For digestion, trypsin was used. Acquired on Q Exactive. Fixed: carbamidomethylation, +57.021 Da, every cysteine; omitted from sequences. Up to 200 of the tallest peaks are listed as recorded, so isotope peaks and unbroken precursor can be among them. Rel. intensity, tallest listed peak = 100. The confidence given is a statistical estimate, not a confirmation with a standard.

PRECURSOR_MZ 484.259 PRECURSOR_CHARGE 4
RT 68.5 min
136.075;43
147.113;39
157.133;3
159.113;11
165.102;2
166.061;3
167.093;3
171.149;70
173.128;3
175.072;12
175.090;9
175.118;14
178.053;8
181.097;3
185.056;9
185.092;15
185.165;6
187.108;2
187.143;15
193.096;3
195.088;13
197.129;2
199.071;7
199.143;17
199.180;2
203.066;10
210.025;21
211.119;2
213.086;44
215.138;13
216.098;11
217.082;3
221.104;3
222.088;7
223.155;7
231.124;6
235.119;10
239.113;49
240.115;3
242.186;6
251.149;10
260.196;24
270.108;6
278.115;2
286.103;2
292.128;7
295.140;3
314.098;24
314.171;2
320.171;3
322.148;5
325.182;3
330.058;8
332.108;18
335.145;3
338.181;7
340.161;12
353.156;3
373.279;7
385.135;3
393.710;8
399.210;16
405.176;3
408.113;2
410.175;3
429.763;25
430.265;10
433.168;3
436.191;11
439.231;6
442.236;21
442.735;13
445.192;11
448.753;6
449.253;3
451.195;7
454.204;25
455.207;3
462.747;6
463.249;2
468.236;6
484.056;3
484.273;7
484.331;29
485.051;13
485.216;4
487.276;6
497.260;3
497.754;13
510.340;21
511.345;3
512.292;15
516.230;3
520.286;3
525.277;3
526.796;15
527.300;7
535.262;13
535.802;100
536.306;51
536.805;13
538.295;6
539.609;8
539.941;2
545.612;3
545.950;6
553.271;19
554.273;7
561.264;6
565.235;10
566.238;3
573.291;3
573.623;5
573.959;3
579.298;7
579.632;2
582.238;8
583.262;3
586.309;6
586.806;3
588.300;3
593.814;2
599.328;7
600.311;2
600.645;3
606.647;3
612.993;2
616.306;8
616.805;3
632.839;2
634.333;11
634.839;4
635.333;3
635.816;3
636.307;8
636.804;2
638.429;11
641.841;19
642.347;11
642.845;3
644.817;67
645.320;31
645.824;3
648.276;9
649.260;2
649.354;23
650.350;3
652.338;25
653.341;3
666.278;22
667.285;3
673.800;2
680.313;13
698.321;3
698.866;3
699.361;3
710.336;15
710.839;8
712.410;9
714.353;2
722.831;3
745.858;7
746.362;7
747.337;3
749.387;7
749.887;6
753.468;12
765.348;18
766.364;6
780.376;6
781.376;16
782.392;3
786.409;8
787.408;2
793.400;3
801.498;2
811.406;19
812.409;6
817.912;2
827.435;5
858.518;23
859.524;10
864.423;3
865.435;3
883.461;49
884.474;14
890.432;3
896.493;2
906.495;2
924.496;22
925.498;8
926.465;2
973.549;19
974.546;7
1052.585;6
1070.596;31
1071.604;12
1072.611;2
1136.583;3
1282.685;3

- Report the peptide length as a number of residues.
  Its length is 17 residues.

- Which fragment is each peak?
  136.08	imm Y
147.11	y1
171.15	a2
187.14	y3++
199.14	b2
242.19	y2-H2O
260.20	y2
270.11	int(PDG)
320.17	int(VTH-H2O)
322.15	int(THT-H2O)
325.18	y8+++
335.15	int(HTN-H2O)
338.18	int(VTH)
340.16	int(THT)
353.16	int(HTN)
373.28	y3
385.14	int(DPDG)
429.76	y7++
430.27	y7++ isotope
433.17	int(PDGY)
439.23	int(VTHT)
454.20	int(THTN)
455.21	int(THTN) isotope
487.28	y8++
510.34	y4
511.35	y4 isotope
520.29	b5-H2O
526.80	y9-H2O++
527.30	y9-H2O++ isotope
535.80	y9++
536.31	y9++ isotope
536.81	y9++ 2nd isotope
538.30	b5
545.61	y14+++
561.26	int(PDGYK)
579.30	y15+++
579.63	y15+++ isotope
632.84	y11-H2O++
634.33	b6-H2O
635.33	b6-H2O isotope
638.43	y5
641.84	y11++
642.35	y11++ isotope
642.85	y11++ 2nd isotope
652.34	b6
653.34	b6 isotope
698.32	int(PDGYKH)
698.87	y12++
699.36	y12++ isotope
749.39	b7
781.38	b14++
801.50	y6
817.91	y14++
858.52	y7
859.52	y7 isotope
864.42	b8
973.55	y8
974.55	y8 isotope
1052.59	y9-H2O
1070.60	y9
1071.60	y9 isotope
1072.61	y9 2nd isotope
1282.69	y11

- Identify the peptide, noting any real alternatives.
  VVTHTNPDPDGYKHILK
How sure: 0.99
Another precursor seems to contribute: DSEIAMGGYQPHHLSHR [z=4] - y1 175.12, b2 203.07, b3 332.11, y3 399.21, b4 445.19, y4 512.29, b5 516.23, y5 649.35, y6 786.41, y7 883.46